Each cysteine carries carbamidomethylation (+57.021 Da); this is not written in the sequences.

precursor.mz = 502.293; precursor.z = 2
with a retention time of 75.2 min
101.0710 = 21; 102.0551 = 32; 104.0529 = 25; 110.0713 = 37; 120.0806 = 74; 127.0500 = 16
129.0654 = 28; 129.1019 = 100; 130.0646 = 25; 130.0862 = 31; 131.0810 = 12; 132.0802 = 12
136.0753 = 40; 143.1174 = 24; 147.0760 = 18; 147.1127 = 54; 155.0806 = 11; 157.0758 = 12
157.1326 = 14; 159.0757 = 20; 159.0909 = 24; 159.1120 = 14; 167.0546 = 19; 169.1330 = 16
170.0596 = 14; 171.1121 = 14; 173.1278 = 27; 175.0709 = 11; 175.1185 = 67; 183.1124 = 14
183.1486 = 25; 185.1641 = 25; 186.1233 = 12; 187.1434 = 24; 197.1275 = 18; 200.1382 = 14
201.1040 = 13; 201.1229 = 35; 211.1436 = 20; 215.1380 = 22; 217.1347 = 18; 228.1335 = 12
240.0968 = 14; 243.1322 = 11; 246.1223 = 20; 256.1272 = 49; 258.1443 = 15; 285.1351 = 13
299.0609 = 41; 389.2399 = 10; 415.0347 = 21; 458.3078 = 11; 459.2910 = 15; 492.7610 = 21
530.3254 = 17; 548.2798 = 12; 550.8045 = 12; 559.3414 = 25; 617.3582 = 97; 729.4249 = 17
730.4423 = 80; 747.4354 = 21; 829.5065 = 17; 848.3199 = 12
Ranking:
1) SSVISLIER, firm, 99%
Modifications: none
Share of listed intensity explained: 24%
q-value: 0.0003
Protein: ABC transporter B family member 20 (AXG93_4542s1500, A0A176W0R0)
Location: 451-459
Precursor neutral mass: 1002.571 Da
Order taken from the database: L6-E8
Marked peaks: 102.06 = E immonium | 147.08 = a2 | 175.07 = b2 | 175.12 = y1 | 256.13 = b3-H2O | 530.33 = y4 | 617.36 = y5 | 730.44 = y6 | 829.51 = y7

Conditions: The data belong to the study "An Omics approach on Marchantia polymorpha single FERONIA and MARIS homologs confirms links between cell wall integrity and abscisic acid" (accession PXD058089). Source organism: Marchantia polymorpha. Conditions of this sample: run type: fraction series; material: thallus with rhizoids; pooled conditions: Tak-1, Tak-2, Mpfer-1, Mpmri-1; extract: strong cation exchange fractionation; fraction: SCX fraction 8. Peptides were produced with trypsin as the protease. Acquisition: HCD on Q Exactive Plus.